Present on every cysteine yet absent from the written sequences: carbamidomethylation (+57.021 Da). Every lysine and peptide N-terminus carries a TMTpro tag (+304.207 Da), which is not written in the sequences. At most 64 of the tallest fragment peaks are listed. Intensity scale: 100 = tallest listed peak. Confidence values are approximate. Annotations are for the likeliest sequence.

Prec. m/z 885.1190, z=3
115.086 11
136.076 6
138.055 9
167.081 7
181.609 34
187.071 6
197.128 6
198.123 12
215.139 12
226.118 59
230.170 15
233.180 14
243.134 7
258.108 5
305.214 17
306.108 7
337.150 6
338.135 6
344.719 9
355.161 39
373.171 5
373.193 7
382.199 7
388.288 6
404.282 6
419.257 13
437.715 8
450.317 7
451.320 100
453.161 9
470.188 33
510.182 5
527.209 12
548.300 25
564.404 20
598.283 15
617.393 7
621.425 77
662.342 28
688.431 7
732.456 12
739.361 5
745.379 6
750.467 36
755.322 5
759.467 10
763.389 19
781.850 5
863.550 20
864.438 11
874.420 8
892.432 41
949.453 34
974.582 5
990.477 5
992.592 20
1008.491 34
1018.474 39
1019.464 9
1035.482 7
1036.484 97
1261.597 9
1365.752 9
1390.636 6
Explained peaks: 187.07 int. EG | 198.12 int. PQ-CO | 215.14 int. EL-CO | 226.12 int. PQ | 243.13 int. EL | 258.11 int. QE | 305.21 cleaved tag | 337.15 int. PQE-H2O | 355.16 int. PQE | 419.26 b1 | 451.32 y1 | 470.19 int. PQED | 527.21 int. PQEDG | 548.30 b2 | 564.40 y2 | 621.43 y3 | 662.34 b3 | 732.46 y4-H2O | 745.38 b4-H2O | 750.47 y4 | 763.39 b4 | 863.55 y5 | 864.44 a5 | 874.42 b5-H2O | 892.43 b5 | 949.45 b6 | 974.58 y6-H2O | 992.59 y6 | 1008.49 a7 | 1018.47 b7-H2O | 1019.46 b7-NH3 | 1036.48 b7 | 1261.60 b9 | 1390.64 b10
Assignment: NENTEGSPQEDGVELEGLK
Probability: 0.99
Alternative assignments: none
Mass error: -0.9 ppm | Matched intensity: 77% | Cleavages seen: 15 of 18 | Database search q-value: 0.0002 | Protein match: DNA topoisomerase 2-alpha (TOP2A, P11388)

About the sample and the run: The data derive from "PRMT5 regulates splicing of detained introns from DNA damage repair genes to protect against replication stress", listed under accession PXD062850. Taxonomy: Homo sapiens. Experimental condition: material: Merkel cell carcinoma cells. Proteins were digested with trypsin. The mass spectrometer used was Orbitrap Eclipse, with HCD as the fragmentation method.